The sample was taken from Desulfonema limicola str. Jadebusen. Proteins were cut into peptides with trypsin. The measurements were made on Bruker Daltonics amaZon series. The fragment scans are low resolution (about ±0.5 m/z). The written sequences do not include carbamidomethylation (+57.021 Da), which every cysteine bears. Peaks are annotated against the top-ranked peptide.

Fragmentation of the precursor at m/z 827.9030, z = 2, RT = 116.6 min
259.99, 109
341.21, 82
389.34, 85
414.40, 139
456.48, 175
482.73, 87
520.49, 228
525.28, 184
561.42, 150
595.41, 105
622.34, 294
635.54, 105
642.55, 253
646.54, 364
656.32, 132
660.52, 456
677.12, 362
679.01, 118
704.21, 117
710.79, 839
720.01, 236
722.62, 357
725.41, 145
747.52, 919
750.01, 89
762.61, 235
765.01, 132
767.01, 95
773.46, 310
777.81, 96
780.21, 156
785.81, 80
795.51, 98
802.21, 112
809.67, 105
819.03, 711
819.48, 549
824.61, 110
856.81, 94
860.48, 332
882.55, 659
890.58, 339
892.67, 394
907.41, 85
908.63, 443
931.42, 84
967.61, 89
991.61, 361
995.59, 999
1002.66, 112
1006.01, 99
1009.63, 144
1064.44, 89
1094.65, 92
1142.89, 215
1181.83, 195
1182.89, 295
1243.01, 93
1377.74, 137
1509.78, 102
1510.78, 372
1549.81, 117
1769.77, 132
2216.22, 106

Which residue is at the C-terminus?
K = lysine.

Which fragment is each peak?
y8 at 995.59 | precursor-H2O++ at 819.03 | y7 at 882.55 | b7 at 660.52 | y6 at 722.62 | b8 at 773.46 | b7-H2O at 642.55 | y13++ at 720.01 | y4 at 520.49 | y10 at 1181.83 | b5-H2O at 456.48 | b6 at 561.42 | b13-H2O at 1377.74 | b10-H2O at 1002.66 | y5 at 635.54 | y14++ at 777.81 | y9 at 1094.65 | y3 at 389.34

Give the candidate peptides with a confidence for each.
TDSGLSVICSDMELK (firm)

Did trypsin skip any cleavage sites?
Missed sites: 0.